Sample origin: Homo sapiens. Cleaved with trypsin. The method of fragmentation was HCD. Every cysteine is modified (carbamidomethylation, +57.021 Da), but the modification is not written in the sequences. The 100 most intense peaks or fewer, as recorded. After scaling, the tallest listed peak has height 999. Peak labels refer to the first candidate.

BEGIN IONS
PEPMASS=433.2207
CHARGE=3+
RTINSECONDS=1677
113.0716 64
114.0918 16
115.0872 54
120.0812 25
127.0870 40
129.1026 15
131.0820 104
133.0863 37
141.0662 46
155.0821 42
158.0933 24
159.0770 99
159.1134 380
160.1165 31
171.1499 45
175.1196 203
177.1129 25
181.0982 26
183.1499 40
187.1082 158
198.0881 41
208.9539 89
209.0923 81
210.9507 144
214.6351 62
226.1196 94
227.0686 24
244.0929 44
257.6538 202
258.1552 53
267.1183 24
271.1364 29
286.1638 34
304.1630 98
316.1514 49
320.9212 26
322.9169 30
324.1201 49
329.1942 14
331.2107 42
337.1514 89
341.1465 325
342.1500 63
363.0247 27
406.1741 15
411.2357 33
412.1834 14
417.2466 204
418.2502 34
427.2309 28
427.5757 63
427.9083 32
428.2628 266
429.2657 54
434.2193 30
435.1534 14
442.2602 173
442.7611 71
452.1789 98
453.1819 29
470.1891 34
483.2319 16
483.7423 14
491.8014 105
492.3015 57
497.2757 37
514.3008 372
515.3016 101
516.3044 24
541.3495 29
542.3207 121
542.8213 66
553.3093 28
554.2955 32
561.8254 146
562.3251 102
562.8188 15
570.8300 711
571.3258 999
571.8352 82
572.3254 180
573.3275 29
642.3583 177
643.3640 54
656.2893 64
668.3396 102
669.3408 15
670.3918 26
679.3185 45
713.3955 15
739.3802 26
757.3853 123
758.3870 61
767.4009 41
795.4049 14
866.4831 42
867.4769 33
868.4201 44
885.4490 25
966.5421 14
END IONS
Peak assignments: 175.1196 (y1+ +R), 304.1630 (y2+ +E), 417.2466 (y3+ +L), 514.3008 (y4+ +P), 257.6538 (y4++), 571.3258 (y5+ +G), 286.1638 (y5++), 642.3583 (y6+ +A), 757.3853 (y7+ +D), 885.4490 (y8+ +Q), 187.1082 (b2+ +SV), 316.1514 (b3+ +E), 656.2893 (b6+ +PQD), 158.0933 (y1-NH3+), 497.2757 (y4-NH3+), 553.3093 (y5-H2O+), 554.2955 (y5-NH3+), 739.3802 (y7-H2O+), 868.4201 (y8-NH3+), 159.1134 (a2+), 127.0870 (int. GP-CO), 155.0821 (int. GP), 226.1196 (int. PQ), 244.0929 (int. QD), 341.1465 (int. PQD), 412.1834 (int. PQDA), 470.1891 (int. EPQD), 160.1165 (a2+ 13C), 258.1552 (y4++ 13C), 342.1500 (int. PQD 13C), 418.2502 (y3+ 13C), 515.3016 (y4+ 13C), 516.3044 (y4+ 13C2), 572.3254 (y5+ 13C), 573.3275 (y5+ 13C2), 643.3640 (y6+ 13C), 758.3870 (y7+ 13C)
Ranked matches:
#1 SVEPQDAGPLER: 99%
Monoisotopic mass: 1296.6310 Da
Share of listed intensity explained: 52%
Source protein: Opioid growth factor receptor (OGFR, Q9NZT2)
Location: 349-360
Protein's organism: Homo sapiens
Order not shown by the fragments: S1-V2